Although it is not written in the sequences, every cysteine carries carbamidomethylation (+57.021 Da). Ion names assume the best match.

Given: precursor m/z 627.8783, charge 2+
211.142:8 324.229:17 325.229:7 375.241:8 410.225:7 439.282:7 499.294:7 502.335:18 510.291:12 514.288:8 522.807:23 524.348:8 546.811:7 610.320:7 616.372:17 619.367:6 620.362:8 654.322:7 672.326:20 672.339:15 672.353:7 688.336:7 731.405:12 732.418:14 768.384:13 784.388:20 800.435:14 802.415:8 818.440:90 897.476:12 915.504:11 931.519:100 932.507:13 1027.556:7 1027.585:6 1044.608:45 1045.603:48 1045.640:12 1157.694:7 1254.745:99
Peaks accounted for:
502.335 → y4
616.372 → y5 +N
731.405 → y6 +D
818.440 → y7 +S
931.519 → y8 +I
1044.608 → y9 +I
522.807 → y9²⁺
1157.694 → y10 +I
211.142 → b2 +PI
324.229 → b3 +I
524.348 → b5 +IS
800.435 → y7-H2O
1027.585 → y9-NH3
514.288 → y9-NH3²⁺
619.367 → parent-NH3²⁺
1254.745 → parent
1045.603 → y9 iso1
What it could be:
1. PIIISDNKNLK (prob. 99%)
Error: +6.1 ppm | Explained intensity: 69% | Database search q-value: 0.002 | Observed mass: 1253.742 Da

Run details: The sample originates from Chryseobacterium nematophagum. The sample: material: culture supernatant (secreted proteins); genotype: wild type; time: overnight culture; extract: TCA precipitation. Digestion of the proteins employed trypsin. Source instrument: timsTOF HT.